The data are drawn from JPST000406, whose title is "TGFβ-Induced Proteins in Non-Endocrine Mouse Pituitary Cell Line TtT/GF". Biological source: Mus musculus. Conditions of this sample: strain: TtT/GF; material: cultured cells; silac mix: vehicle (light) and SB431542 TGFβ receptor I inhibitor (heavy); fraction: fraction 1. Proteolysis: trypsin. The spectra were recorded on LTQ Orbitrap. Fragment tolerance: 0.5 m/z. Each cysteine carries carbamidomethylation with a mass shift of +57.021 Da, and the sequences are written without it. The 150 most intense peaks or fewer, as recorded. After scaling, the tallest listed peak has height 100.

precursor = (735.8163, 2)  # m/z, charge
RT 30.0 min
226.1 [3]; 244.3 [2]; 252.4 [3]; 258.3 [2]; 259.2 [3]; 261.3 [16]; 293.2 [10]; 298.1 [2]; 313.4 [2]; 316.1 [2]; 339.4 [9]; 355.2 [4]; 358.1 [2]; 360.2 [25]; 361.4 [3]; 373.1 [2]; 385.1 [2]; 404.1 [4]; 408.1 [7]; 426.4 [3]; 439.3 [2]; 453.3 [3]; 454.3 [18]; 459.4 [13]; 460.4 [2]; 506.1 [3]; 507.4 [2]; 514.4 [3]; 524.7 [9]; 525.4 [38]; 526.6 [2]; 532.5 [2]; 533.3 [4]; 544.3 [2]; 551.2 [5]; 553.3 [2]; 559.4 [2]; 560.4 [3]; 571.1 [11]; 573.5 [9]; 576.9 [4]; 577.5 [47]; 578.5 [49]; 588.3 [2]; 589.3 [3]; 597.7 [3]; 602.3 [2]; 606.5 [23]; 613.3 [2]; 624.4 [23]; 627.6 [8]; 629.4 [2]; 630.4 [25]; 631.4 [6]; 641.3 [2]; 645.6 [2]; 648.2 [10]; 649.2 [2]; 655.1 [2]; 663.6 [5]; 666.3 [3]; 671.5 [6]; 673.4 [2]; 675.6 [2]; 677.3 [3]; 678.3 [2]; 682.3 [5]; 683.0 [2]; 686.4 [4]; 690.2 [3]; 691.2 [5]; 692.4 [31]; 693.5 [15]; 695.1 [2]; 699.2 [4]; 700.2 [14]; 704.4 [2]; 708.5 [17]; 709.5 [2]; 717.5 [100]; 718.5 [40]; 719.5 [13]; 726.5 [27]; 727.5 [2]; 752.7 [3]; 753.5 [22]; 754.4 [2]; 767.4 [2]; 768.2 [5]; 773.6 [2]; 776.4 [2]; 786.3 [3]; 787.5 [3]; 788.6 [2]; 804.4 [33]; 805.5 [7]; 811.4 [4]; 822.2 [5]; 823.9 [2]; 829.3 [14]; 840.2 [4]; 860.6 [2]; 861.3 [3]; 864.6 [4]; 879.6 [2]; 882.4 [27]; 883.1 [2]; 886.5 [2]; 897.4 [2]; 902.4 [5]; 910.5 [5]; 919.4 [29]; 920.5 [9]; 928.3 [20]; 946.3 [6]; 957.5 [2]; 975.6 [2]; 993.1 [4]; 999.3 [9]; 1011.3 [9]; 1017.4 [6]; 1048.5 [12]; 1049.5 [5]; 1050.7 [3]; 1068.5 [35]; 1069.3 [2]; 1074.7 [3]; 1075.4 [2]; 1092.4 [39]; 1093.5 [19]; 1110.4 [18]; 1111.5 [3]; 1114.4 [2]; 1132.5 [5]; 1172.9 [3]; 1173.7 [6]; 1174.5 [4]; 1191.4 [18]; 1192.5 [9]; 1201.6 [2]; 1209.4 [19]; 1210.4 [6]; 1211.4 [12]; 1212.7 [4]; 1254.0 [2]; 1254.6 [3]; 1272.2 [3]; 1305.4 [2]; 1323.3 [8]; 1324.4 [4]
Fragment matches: 339.4 y3 +SAR[Label:13C(6)], 454.3 y4 +D, 525.4 y5 +A, 624.4 y6 +V, 753.5 y7 +E, 882.4 y8 +E, 1068.5 y10 +GE, 1254.6 y12 +GE, 589.3 b6, 1017.4 b10, 1132.5 b11 +D, 829.3 b8-H2O, 754.4 y7 isotope
Best match: ESGEGEEEVADSAR[Label:13C(6)] (confident, 99%)
Mods: a heavy SILAC label on R14; Monoisotopic mass: 1469.6213 Da; Matched intensity: 16%; Bonds covered: 8 of 13; Protein match: Leucine-rich repeat-containing protein 47 (Lrrc47, Q505F5); Location: 292-305; Precursor neutral mass: 1469.618 Da; Residues the ladder does not order: E1-S2, G3-E4, G5-E6, S12-R14